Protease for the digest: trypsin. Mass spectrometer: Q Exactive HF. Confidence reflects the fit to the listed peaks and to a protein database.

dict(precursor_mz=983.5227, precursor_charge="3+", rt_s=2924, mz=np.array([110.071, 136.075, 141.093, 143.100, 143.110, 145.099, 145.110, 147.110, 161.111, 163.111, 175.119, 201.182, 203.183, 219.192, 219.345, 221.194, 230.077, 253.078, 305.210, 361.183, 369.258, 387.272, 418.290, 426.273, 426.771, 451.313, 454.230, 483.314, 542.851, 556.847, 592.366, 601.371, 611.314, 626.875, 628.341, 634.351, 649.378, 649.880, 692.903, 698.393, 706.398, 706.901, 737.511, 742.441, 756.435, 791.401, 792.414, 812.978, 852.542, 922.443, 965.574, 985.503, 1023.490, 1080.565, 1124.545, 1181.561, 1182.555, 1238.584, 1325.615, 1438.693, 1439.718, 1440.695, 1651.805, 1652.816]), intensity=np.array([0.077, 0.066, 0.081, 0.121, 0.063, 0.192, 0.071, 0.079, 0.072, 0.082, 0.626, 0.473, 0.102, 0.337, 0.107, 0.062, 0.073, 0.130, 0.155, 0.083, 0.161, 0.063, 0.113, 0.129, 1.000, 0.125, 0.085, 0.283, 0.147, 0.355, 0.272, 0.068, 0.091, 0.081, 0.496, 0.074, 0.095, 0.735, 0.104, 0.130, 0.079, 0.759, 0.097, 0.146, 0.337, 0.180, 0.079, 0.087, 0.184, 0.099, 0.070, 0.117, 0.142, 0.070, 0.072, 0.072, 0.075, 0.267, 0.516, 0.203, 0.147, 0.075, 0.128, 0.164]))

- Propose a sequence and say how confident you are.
  [iTRAQ8plex]-K[iTRAQ8plex]DLFANNVLSGGTTMYPGIADR (prob. 99%)

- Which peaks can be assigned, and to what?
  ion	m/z
Imm-Y	136.075
y1	175.119
cleaved tag	305.210
y3	361.183
b1++	369.258
b2++	426.771
PGIAD internal	454.230
b3++	483.314
b4++	556.847
b5++	592.366
y6-NH3	611.314
y6	628.341
b6++	649.378
b7++	706.398
b1	737.511
y7	791.401
b2	852.542
y8	922.443
y9	1023.490
y10	1124.545
y11	1181.561
y11 M+1	1182.555
y12	1238.584
y13	1325.615
y14	1438.693
y16	1651.805
y16 M+1	1652.816